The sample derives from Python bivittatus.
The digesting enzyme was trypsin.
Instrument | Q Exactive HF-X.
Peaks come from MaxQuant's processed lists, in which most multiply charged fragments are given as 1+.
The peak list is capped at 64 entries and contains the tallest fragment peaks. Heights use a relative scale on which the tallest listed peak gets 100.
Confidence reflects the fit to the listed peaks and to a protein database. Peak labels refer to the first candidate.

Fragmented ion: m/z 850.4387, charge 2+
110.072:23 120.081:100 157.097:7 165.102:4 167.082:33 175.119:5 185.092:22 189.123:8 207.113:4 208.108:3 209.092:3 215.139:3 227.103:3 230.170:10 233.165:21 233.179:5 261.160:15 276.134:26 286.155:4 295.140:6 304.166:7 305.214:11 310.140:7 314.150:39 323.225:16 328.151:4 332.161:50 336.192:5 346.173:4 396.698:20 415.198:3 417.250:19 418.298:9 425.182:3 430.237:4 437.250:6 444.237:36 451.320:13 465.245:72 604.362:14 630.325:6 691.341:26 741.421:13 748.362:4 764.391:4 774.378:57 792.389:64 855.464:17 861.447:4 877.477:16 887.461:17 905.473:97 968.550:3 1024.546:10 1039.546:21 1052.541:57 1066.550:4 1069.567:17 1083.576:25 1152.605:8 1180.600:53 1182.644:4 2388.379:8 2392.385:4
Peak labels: 189.123 -> y2 +IG; 336.192 -> y3 +F; 465.245 -> b1 +[TMTpro]-C[Carbamidomethyl]; 691.341 -> b3 +PE; 792.389 -> b4 +T; 905.473 -> b5 +L; 1052.541 -> b6 +F; 1180.600 -> b7 +Q; 630.325 -> y6-H2O; 774.378 -> b4-H2O; 887.461 -> b5-H2O; 437.250 -> a1; 764.391 -> a4; 877.477 -> a5; 1024.546 -> a6; 1152.605 -> a7; 157.097 -> int(PS-CO); 167.082 -> int(PS-H2O); 185.092 -> int(PS); 209.092 -> int(PE-H2O); 215.139 -> int(TL); 227.103 -> int(PE); 233.165 -> int(LF-CO); 261.160 -> int(LF); 276.134 -> int(FQ); 310.140 -> int(PET-H2O); 314.150 -> int(PSF-H2O); 328.151 -> int(PET); 332.161 -> int(PSF); 120.081 -> imm(F); 305.214 -> intact tag
ID: [TMTpro]-C[Carbamidomethyl]PETLFQPSFIG [almost certain, 99%]
Formula: C72[13C]7H119N15[15N]2O22S | Bonds covered: 8 of 11 | Termini: one end was not made by the enzyme